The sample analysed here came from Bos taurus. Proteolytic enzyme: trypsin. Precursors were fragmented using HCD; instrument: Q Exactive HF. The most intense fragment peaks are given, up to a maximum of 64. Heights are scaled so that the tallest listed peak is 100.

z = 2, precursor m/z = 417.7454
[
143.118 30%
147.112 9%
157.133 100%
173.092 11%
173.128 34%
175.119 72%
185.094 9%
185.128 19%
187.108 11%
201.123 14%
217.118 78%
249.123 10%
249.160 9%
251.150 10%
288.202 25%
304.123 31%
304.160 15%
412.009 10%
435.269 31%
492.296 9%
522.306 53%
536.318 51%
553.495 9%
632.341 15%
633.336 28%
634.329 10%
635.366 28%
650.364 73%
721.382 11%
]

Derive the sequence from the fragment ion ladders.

Since the precursor at m/z 417.7454 has charge 2+, its neutral mass is 833.476 Da.

y series, read from the C-terminus, starting from water plus a proton (19.018):
y1 175.119: +156.101 = R
y2 288.202: +113.083 = L/I
y3 435.269: +147.067 = F
y4 522.306: +87.037 = S
y5 650.364: +128.058 = Q
Whole peptide (MH+) minus the last y ion: 184.12 = a gap that may be A + L/I (this step gives no order)

Putting the steps together: (184.12 Da)QSFLR. This is not a full sequence. Leu and Ile weigh the same, so both are written L.

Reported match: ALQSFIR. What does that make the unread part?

AL accounts for the 184.12 gap (calc. 184.121).
Total: 833.476 Da calculated, 833.476 Da from the precursor.

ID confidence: 0.99
Marked peaks:
157.133: a2
175.119: y1
185.128: b2
288.202: y2
435.269: y3
522.306: y4
632.341: y5-H2O
633.336: y5-NH3
650.364: y5